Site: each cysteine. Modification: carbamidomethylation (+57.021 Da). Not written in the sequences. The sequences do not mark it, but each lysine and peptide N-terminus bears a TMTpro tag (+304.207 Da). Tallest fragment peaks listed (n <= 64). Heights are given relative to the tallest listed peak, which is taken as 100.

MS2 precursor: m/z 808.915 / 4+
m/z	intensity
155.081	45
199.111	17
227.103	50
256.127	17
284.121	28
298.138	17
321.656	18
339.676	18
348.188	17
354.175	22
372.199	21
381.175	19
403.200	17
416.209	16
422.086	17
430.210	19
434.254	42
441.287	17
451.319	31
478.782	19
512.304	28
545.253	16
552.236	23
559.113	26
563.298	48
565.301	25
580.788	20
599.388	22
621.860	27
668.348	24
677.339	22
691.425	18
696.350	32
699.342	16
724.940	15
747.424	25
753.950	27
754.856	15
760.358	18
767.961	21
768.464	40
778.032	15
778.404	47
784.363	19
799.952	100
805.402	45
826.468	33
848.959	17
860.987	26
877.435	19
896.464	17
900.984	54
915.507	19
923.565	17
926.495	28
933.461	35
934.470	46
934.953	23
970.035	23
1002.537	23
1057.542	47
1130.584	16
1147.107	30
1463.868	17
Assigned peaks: y1 +K = 451.319; y8^2+ = 799.952; y10^2+ +SD = 900.984; y12^3+ +TT = 668.348; b1 +E = 434.254; b2 +E = 563.298; b3 +N = 677.339; b4 +Q = 805.402; b6 +AG = 933.461; y9-17^2+ = 848.959; int. GPE = 284.121; int. PEA = 298.138; int. QAGP = 354.175
Candidate: EENQAGPEATTSDPQDLDM(+15.99)KK - 0.90
Matched intensity: 29% | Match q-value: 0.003 | From protein: Paralemmin-1 (PALM, O75781) | Stretches of unproven order: A5-G6, P7-A9, S12-D13, P14-K20

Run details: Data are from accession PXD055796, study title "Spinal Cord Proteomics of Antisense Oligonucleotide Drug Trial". Species sampled: Homo sapiens. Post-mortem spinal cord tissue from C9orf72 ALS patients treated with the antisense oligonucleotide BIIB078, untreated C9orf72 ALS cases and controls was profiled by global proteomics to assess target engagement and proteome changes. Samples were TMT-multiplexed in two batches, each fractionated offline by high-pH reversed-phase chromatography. Proteins were proteolysed with trypsin. Fragment spectra were generated by HCD and measured on Orbitrap Astral.